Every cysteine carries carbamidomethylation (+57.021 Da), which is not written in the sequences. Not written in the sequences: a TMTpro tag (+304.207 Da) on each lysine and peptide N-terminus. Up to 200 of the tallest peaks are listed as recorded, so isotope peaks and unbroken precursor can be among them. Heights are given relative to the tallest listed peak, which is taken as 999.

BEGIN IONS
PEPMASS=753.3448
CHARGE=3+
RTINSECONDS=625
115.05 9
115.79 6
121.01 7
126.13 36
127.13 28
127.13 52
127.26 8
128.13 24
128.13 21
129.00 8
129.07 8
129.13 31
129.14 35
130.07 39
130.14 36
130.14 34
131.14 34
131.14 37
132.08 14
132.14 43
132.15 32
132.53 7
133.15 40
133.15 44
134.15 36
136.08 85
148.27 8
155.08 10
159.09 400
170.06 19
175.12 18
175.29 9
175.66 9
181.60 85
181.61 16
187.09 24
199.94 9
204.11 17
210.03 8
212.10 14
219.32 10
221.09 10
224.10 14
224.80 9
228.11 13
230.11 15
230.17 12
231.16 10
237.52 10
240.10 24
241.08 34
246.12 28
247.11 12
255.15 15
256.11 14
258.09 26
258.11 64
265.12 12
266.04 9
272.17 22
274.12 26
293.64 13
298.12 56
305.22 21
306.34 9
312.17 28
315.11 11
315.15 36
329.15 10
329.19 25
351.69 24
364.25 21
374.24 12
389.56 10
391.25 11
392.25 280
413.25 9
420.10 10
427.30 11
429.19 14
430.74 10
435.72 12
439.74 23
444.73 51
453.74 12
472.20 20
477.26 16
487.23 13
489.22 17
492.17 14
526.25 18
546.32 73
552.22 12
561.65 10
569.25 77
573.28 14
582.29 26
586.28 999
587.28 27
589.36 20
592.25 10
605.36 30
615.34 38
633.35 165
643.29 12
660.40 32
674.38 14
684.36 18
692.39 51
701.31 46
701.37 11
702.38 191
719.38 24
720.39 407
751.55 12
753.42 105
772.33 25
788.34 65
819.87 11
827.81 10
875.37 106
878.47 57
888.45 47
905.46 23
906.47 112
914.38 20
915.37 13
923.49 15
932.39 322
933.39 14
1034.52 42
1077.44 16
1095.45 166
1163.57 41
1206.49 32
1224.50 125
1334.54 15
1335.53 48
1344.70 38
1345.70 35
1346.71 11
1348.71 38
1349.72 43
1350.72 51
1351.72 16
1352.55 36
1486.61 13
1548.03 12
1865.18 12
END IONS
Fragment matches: 586.28 is y5, 720.39 is b5, 159.09 is immonium W, 932.39 is y9, 392.25 is b1, 702.38 is b5-H2O, 1095.45 is y10, 633.35 is b4, 1224.50 is y11, 906.47 is b6, 875.37 is y8, 136.08 is immonium Y, 569.25 is y5-NH3, 546.32 is b3, 788.34 is y7, 258.11 is internal QE, 878.47 is a6, 127.13 is reporter, 692.39 is a5, 1335.53 is y12-NH3, 888.45 is b6-H2O, 701.31 is y6, 133.15 is reporter, 132.14 is reporter, 1034.52 is b7, 1163.57 is b8, 133.15 is reporter, 615.34 is b4-H2O, 131.14 is reporter, 134.15 is reporter, 1352.55 is y12, 315.15 is internal WQ, 126.13 is reporter, 130.14 is reporter, 129.14 is reporter, 130.14 is reporter, 131.14 is reporter, 1206.49 is y11-H2O, 132.15 is reporter, 129.13 is reporter, 605.36 is a4, 246.12 is internal SW-CO, 312.17 is y3-NH3, 127.13 is reporter, 587.28 is y5 isotope, 274.12 is internal SW, 258.09 is internal PC, 329.19 is y3, 128.13 is reporter, 240.10 is internal QE-H2O, 272.17 is y2, 128.13 is reporter, 305.22 is cleaved tag, 364.25 is a1, 914.38 is y9-H2O, 472.20 is y4-NH3, 175.12 is y1, 489.22 is y4, 1077.44 is y10-H2O, 230.11 is internal QE-CO, 1334.54 is y12-H2O, 255.15 is y2-NH3, 933.39 is y9 isotope, 256.11 is internal SW-H2O, 293.64 is y5(2+), 915.37 is y9-NH3, 643.29 is internal PGSSWQ, 315.11 is internal PCG, 329.15 is internal PGSS, 221.09 is internal YG, 155.08 is internal PG
Best hit: SPGSSWQEYGSSDPCGPR (confident, 99%)
Formula: C89[13C]7H141N25[15N]2O34S | Calculated monoisotopic mass: 2257.0031 Da | Error: +4.2 ppm | Explained intensity: 78% | Backbone bonds with an ion: 16 of 17 | Measured neutral mass: 2257.013 Da | Residues the ladder does not order: P2-G3

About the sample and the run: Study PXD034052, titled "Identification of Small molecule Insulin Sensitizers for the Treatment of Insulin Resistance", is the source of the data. The origin of the sample is Mus musculus. Experimental condition: multiplex: pooled TMTpro-16plex channels of mixed experimental conditions. The protease used was trypsin. The instrument was Orbitrap Eclipse, and the fragmentation method was HCD.